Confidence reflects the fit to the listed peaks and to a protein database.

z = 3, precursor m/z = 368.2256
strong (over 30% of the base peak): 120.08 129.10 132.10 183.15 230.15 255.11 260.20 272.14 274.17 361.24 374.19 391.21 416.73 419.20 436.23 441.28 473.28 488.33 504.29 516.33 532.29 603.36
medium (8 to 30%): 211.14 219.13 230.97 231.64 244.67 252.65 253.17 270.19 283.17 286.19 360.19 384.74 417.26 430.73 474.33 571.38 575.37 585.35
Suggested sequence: DRFIPITKL (very high, 99%)
Modifications: none | Chemical formula: C52H87N13O13 | Error: +0.3 ppm | Bond coverage: 7 of 8 | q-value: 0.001 | Neutral mass: 1101.655 Da | Order not shown by the fragments: D1-R2
Ions assigned: 120.08 is imm. F | 132.10 is y1 | 183.15 is internal IP-CO | 211.14 is internal IP | 230.15 is internal TK | 255.11 is b2-NH3 | 260.20 is y2 | 272.14 is b2 | 286.19 is y5^2+ | 361.24 is y3 | 391.21 is a3 | 417.26 is internal RFI | 419.20 is b3 | 474.33 is y4 | 504.29 is a4 | 532.29 is b4 | 571.38 is y5

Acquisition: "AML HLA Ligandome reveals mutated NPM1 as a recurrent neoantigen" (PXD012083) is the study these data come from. The biological material was derived from Homo sapiens. The sample: clinical group: acute myeloid leukemia; extract: HLA-bound peptides (immunoprecipitation). Data were acquired on peptides that had not been treated with a protease. Spectra were acquired by HCD fragmentation.